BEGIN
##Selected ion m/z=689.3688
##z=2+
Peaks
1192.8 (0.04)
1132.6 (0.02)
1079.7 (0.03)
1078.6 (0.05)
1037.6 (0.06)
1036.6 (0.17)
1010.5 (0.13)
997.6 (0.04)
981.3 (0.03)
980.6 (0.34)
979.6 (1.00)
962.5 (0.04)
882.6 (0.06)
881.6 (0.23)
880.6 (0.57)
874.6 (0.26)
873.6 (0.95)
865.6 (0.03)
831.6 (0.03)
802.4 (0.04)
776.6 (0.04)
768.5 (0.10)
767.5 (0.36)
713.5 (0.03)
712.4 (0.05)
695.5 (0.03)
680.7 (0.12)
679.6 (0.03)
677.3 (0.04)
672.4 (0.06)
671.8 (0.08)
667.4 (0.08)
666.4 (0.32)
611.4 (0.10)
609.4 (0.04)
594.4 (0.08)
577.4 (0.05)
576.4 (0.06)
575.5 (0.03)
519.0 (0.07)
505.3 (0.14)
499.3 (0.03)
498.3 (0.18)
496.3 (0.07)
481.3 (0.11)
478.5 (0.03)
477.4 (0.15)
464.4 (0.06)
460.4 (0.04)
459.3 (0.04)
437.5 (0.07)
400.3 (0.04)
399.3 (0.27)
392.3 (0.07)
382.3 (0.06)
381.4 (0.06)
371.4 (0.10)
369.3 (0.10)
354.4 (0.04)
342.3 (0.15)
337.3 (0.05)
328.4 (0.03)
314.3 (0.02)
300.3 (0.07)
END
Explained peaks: 496.3 = y4 | 609.4 = y5 | 666.4 = y6 | 767.5 = y7 | 880.6 = y8 | 979.6 = y9 | 1078.6 = y10 | 1192.8 = y11 | 300.3 = b3 | 399.3 = b4 | 498.3 = b5 | 611.4 = b6 | 712.4 = b7 | 882.6 = b9 | 997.6 = b10 | 962.5 = y9-NH3 | 382.3 = b4-NH3 | 481.3 = b5-NH3 | 594.4 = b6-NH3 | 695.5 = b7-NH3 | 865.6 = b9-NH3 | 371.4 = a4 | 680.7 = parent-H2O++ | 400.3 = b4 13C | 499.3 = b5 13C | 667.4 = y6 13C | 713.5 = b7 13C | 768.5 = y7 13C | 881.6 = y8 13C | 980.6 = y9 13C | 1079.7 = y10 13C
Sequences that fit:
#1 ANNVVITGLDSFK: good, 90%
Formula: C61H100N16O20
Precursor error: -5.0 ppm
Explained intensity: 59%
Bond coverage: 9 of 12
Precursor neutral mass: 1376.723 Da
Order taken from the database: A1-N2, S11-K13

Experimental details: Organisms in this study: Bathymodiolus thermophilus and Bathymodiolus azoricus. The sample: material: gill tissue. Protease for the digest: trypsin. The fragment scans are low resolution (about ±0.5 m/z).